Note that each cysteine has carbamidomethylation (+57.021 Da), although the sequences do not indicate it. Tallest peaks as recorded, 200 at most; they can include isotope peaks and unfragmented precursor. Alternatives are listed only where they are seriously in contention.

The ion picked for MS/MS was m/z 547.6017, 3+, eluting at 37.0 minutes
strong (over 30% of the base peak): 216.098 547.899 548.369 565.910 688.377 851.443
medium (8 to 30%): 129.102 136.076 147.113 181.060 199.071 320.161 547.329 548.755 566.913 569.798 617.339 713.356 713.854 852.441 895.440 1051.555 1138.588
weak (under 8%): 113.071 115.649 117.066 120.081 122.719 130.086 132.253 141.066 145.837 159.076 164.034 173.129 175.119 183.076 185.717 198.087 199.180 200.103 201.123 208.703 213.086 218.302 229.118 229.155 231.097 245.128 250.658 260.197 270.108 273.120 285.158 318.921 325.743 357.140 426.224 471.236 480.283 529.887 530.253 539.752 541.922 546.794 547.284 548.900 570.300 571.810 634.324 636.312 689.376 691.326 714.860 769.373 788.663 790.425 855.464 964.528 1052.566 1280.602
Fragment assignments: 147.113 is y1, 260.197 is y2, 480.283 is y4, 617.339 is y5, 688.377 is y6, 851.443 is y7, 426.224 is y7^2, 964.528 is y8, 1051.555 is y9, 1138.588 is y10, 569.798 is y10^2, 634.324 is y11^2, 713.356 is y13^2, 216.098 is b2, 273.120 is b3, 129.102 is y1-18, 130.086 is y1-17, 198.087 is b2-18, 199.071 is b2-17, 357.140 is b4-17, 541.922 is precursor-17^3, 141.066 is internal GT-18, 159.076 is internal GT, 173.129 is internal SL-28, 201.123 is internal SL, 213.086 is internal TE-18, 231.097 is internal TE, 471.236 is internal HGYL, 136.076 is immonium Y, 570.300 is y10^2 M+1, 689.376 is y6 M+1, 713.854 is y13^2 M+1, 852.441 is y7 M+1, 1052.566 is y9 M+1
Match: SQGTESSLYAHGYLK [near certain]
Mods: none
Elemental formula: C72H109N19O25
Calculated mass: 1639.7842 Da
Cleavages seen: 12 of 14
Taxon: Homo sapiens

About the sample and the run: Sample: Homo sapiens. Conditions of this sample: strain: A549; material: cells; treatment: TNF-alpha; extract: FLAG-TNF receptor complex pull-down, in-gel digestion; method: SILAC labelling; fraction: 2. Fragmented by HCD.